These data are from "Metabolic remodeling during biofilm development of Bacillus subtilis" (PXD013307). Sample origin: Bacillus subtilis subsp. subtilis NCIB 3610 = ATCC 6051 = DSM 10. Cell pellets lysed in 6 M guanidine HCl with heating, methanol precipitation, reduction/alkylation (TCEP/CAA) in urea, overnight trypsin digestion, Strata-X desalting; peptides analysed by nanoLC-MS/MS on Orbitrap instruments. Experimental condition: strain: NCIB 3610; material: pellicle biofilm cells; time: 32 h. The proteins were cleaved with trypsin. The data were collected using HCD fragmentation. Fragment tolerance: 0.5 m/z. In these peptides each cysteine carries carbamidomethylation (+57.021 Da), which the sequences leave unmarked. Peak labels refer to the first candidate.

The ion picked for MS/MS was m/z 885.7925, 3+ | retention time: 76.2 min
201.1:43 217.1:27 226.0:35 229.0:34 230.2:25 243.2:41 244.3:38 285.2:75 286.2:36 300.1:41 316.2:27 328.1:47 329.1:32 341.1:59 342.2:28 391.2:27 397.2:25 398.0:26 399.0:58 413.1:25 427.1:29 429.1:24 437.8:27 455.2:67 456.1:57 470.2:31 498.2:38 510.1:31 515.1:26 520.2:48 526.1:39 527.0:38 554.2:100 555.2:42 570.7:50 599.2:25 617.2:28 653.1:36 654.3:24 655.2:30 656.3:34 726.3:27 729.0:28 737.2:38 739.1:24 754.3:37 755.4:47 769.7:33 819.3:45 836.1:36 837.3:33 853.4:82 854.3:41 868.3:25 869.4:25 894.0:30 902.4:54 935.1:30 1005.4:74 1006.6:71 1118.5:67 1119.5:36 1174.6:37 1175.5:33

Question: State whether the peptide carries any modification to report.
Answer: No modification to report.

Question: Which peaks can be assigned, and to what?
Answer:
mz,ion
391.2,y3+ +MLK
520.2,y4+ +E
819.3,y6+ +WL
1005.4,y8+ +AD
1118.5,y9+ +L
902.4,y15++
285.2,b3+ +NGL
655.2,b6+ +LEQ
754.3,b7+ +V
769.7,b14++
726.3,a7+
853.4,b8+ or y14++
1119.5,y9+ M+1

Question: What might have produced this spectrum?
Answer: NGLLEQVVPDQNVMLADWLEMLK, very high, 99%

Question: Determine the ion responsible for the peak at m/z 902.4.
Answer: m/z 902.4 is due to y15++, that is, the last 15 residues (PDQNVMLADWLEMLK), charge 2+.

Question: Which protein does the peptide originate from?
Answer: tRNA threonylcarbamoyladenosine biosynthesis protein TsaB (tsaB, O05516), residues 130 to 152.

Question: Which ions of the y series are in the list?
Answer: y3, y4, y6, y8, y9 and y15.

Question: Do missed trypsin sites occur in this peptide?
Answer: None.